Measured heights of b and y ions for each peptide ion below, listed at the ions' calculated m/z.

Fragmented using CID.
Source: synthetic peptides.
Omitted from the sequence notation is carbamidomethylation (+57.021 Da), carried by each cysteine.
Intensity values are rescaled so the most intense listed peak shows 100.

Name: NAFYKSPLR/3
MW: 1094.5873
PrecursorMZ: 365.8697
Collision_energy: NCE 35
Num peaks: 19
175.119 3 y1
186.087 14 b2
193.132 4 y3 2+
236.648 7 y4 2+
288.203 3 y2
300.695 2 y5 2+
312.661 3 b5 2+
333.156 6 b3
356.177 32 b6 2+
382.227 13 y6 2+
385.256 14 y3
455.761 100 y7 2+
461.245 3 b8 2+
472.288 6 y4
491.279 23 y8 2+
496.219 24 b4
600.383 2 y5
624.314 2 b5
711.346 1 b6

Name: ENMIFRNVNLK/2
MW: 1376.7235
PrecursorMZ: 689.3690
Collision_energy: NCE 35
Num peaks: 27
244.093 20 b2
260.197 23 y2
294.179 3 y5 2+
372.230 1 y6 2+
374.240 27 y3
375.133 33 b3
396.197 1 b6 2+
453.219 3 b7 2+
473.308 8 y4
488.217 12 b4
502.306 15 y8 2+
502.753 15 b8 2+
559.774 21 b9 2+
567.826 38 y9 2+
587.351 17 y5
616.316 35 b10 2+
624.848 100 y10 2+
743.452 26 y6
791.387 14 b6
890.521 82 y7
905.430 19 b7
1003.605 31 y8
1004.498 77 b8
1118.541 78 b9
1134.645 12 y9
1231.625 77 b10
1248.688 3 y10

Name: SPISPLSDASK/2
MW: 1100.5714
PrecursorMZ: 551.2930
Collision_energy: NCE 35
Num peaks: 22
185.092 6 b2
234.145 1 y2
254.124 2 y5 2+
298.176 17 b3
305.182 5 y3
359.193 23 y7 2+
385.208 28 b4
402.709 2 y8 2+
420.209 2 y4
459.251 5 y9 2+
482.261 1 b5
507.777 23 y10 2+
595.345 2 b6
620.325 4 y6
682.377 1 b7
717.378 100 y7
797.404 4 b8
804.410 98 y8
868.441 1 b9
917.494 26 y9
955.473 1 b10
1014.547 1 y10

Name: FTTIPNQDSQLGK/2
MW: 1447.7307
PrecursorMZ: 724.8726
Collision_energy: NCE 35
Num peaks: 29
204.134 1 y2
249.123 2 b2
317.218 1 y3
324.172 1 y6 2+
350.171 3 b3
388.201 1 y7 2+
445.222 16 y8 2+
445.277 16 y4
463.255 8 b4
493.749 11 y9 2+
532.309 2 y5
550.291 3 y10 2+
560.308 1 b5
600.815 3 y11 2+
647.336 2 y6
651.338 2 y12 2+
674.351 1 b6
775.394 2 y7
802.409 1 b7
889.437 1 y8
917.436 1 b8
986.490 100 y9
1004.468 1 b9
1099.574 4 y10
1132.527 1 b10
1200.622 3 y11
1245.611 3 b11
1301.670 1 y12
1302.632 1 b12

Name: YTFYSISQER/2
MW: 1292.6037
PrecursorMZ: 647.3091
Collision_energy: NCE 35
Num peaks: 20
265.118 15 b2
304.162 11 y2
360.188 1 y6 2+
412.187 11 b3
432.220 19 y3
441.719 1 y7 2+
515.254 30 y8 2+
519.252 79 y4
565.777 3 y9 2+
575.250 15 b4
632.336 32 y5
662.282 4 b5
719.368 100 y6
775.366 10 b6
862.398 2 b7
882.432 57 y7
990.457 4 b8
1029.500 59 y8
1119.499 3 b9
1130.548 4 y9

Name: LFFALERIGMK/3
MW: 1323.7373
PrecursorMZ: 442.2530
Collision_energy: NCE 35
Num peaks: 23
147.113 1 y1
261.160 20 b2
278.153 1 y2
302.684 1 y5 2+
335.175 1 y3
367.205 1 y6 2+
408.228 2 b3
423.747 4 y7 2+
448.259 1 y4
459.265 10 y8 2+
479.265 1 b4
495.792 1 b8 2+
524.303 1 b9 2+
532.800 100 y9 2+
589.823 1 b10 2+
592.349 1 b5
604.360 1 y5
606.334 28 y10 2+
721.392 1 b6
733.403 1 y6
846.487 1 y7
877.493 1 b7
1047.599 1 b9

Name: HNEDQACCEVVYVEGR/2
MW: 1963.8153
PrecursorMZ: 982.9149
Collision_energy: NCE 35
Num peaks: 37
361.183 19 y3
381.152 4 b3
460.251 24 y4
496.179 35 b4
508.171 1 b8 2+
622.227 2 b10 2+
623.315 90 y5
624.237 42 b5
635.781 1 y10 2+
671.300 1 y11 2+
671.761 1 b11 2+
695.274 18 b6
722.383 53 y6
735.329 1 y12 2+
753.293 2 b12 2+
802.827 1 b13 2+
821.452 25 y7
855.305 13 b7
857.364 1 y14 2+
895.859 1 b15 2+
914.385 12 y15 2+
950.494 25 y8
1015.336 5 b8
1110.525 29 y9
1144.378 16 b9
1243.447 34 b10
1270.555 55 y10
1341.593 50 y11
1342.515 100 b11
1469.651 59 y12
1505.578 24 b12
1584.678 29 y13
1604.647 25 b13
1713.721 31 y14
1733.689 15 b14
1790.711 2 b15
1827.764 9 y15